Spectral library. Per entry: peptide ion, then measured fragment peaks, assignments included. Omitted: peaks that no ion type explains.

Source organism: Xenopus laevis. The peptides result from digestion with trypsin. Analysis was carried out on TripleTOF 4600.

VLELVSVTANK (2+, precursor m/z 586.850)
213.160 41 b(2)
244.131 11 y(2)-17
261.157 14 y(2)
332.194 14 y(3)
342.207 33 b(3)
356.217 10 LEL internal
387.228 4 VSVT internal
415.235 4 y(4)-18
433.242 20 y(4)
455.288 19 b(4)
526.361 4 a(5)
532.318 18 y(5)
554.351 5 b(5)
601.342 5 y(6)-18
602.315 6 y(6)-17
619.345 91 y(6)
718.418 71 y(7)
831.504 63 y(8)
942.550 12 y(9)-18
960.543 100 y(9)
1073.640 16 y(10)
Conf.: 99%

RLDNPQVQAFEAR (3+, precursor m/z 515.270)
299.170 17 VQA internal
375.198 12 y(3)
385.226 23 b(3)
482.232 15 b(4)-17
499.263 100 b(4)
503.260 10 b(9)-17^2
522.277 44 y(4)
593.306 74 y(5)
704.345 28 y(6)-17
721.363 87 y(6)
724.372 16 b(6)
820.434 69 y(7)
823.445 40 b(7)
Conf.: 99%

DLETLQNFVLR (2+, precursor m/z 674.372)
229.114 18 b(2)
387.270 21 y(3)
441.200 23 b(4)-18
459.208 21 b(4)
534.341 7 y(4)
554.274 7 b(5)-18
648.390 36 y(5)
776.446 69 y(6)
990.581 100 y(8)
1101.596 7 y(9)-18
Conf.: 99%

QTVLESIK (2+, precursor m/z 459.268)
312.154 19 b(3)-17
347.227 23 y(3)
425.246 31 b(4)-17
476.268 42 y(4)
589.364 100 y(5)
640.341 40 b(6)-18
688.428 46 y(6)
Conf.: 99%